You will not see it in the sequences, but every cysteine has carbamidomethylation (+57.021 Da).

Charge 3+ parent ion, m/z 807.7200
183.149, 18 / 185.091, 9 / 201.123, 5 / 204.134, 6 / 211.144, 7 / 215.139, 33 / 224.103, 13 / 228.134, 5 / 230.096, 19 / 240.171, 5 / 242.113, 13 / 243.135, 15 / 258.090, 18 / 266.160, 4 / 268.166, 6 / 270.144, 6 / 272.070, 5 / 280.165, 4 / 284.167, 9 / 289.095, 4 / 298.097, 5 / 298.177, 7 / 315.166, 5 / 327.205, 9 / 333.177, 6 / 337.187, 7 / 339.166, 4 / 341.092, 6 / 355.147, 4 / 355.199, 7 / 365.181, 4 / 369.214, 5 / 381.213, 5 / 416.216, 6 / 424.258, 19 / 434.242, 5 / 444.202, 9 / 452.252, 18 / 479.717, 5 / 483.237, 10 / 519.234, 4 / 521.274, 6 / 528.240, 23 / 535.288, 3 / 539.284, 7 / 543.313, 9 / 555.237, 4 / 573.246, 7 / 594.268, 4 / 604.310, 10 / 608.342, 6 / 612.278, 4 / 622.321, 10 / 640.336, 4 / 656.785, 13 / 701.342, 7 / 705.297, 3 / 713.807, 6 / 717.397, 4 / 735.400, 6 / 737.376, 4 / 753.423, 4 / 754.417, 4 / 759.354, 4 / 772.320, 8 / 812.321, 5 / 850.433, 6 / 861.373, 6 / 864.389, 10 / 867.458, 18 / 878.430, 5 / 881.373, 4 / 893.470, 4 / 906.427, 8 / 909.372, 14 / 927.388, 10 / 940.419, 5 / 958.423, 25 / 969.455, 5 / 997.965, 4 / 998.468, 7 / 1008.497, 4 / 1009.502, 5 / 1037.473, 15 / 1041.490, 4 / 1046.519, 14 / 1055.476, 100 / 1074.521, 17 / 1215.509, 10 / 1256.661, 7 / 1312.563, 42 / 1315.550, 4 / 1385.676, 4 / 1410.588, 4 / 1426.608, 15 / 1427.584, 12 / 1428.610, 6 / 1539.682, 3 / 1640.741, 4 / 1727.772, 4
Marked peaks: PI-CO internal 183.15 | PS internal 185.09 | IS internal 201.12 | PI internal 211.14 | a2 215.14 | PSG-H2O internal 224.10 | IN internal 228.13 | PC-CO internal 230.10 | PSG internal 242.11 | b2 243.14 | PC internal 258.09 | y2-H2O 266.16 | GPI internal 268.17 | PIS-H2O internal 280.17 | CH internal 298.10 | PIS internal 298.18 | PSGP internal 339.17 | PCP internal 355.15 | SGPI internal 355.20 | STIN internal 416.22 | y3 444.20 | PSGPI internal 452.25 | y7++ 479.72 | PPCK internal 483.24 | y8-H2O++ 519.23 | y8++ 528.24 | PSGPIS internal 539.28 | y4-H2O 555.24 | y4 573.25 | PPCKE internal 612.28 | y10++ 656.79 | y5 701.34 | y11-NH3++ 705.30 | y11++ 713.81 | PCKECH internal 812.32 | y6 861.37 | y14++ 864.39 | y7-H2O 940.42 | y7 958.42 | y16++ 969.46 | y17++ 997.97 | y17++ iso1 998.47 | y8-H2O 1037.47 | y18++ 1041.49 | y8 1055.48 | y9 1215.51 | y10 1312.56 | y11 1426.61 | y12 1539.68 | y13 1640.74 | y14 1727.77
Peptide: LEPSGPISTINPCPPCKECHK (very high, 99%)
Calculated monoisotopic mass: 2420.1287 Da
Precursor mass error: +3.9 ppm
Share of listed intensity explained: 63%
Bonds covered: 16 of 20
Measured neutral mass: 2420.138 Da
Order taken from the database: L1-E2, P6-I7, C19-K21

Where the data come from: The protease here was trypsin. Spectra from Q Exactive, fragmentation method HCD.